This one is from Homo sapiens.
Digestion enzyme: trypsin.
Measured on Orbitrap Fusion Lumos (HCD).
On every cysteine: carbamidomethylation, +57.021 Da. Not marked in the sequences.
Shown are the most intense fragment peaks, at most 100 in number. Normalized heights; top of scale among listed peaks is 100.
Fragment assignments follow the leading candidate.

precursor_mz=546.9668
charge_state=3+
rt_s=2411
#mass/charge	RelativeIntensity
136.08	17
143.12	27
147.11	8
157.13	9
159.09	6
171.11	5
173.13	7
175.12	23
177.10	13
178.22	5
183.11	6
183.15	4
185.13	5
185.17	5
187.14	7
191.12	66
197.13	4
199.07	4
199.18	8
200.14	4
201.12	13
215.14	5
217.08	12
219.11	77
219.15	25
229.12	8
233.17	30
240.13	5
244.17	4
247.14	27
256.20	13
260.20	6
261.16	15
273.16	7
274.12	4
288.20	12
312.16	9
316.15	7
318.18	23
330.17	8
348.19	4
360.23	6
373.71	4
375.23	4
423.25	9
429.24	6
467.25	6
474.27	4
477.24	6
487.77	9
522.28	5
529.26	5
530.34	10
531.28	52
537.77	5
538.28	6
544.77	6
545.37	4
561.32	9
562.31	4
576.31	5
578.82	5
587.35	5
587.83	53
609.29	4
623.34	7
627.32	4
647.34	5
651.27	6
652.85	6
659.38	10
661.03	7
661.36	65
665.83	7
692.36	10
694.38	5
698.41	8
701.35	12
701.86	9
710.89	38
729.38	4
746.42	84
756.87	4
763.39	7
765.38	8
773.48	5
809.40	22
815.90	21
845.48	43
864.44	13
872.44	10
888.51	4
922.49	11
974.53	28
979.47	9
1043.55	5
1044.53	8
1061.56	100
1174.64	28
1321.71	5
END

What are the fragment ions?
y1 175.12; y2 288.20; y4 530.34; y5 659.38; y6 746.42; y6²⁺ 373.71; y7 845.48; y7²⁺ 423.25; y8 974.53; y8²⁺ 487.77; y9 1061.56; y9²⁺ 531.28; y10 1174.64; y10²⁺ 587.83; y11 1321.71; y11²⁺ 661.36; y12²⁺ 710.89; y12³⁺ 474.27; b2 219.11; b3 318.18; y3-NH3²⁺ 200.14; y9-H2O 1043.55; y9-NH3 1044.53; y9-H2O²⁺ 522.28; y10-H2O²⁺ 578.82; y11-NH3²⁺ 652.85; a2 191.12; int(AV-CO) 143.12; int(AV) 171.11; int(LS-CO) 173.13; int(LS-H2O) 183.11; int(SE-H2O) 199.07; int(LS) 201.12; int(SE) 217.08; int(VF-CO) 219.15; int(EV) 229.12; int(FL-CO) 233.17; int(VF) 247.14; int(FL) 261.16; int(SEV) 316.15; int(FLS) 348.19; int(VFL) 360.23; int(FLSE) 477.24

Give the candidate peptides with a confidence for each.
FAVFLSEVSENKLR [very high, 99%]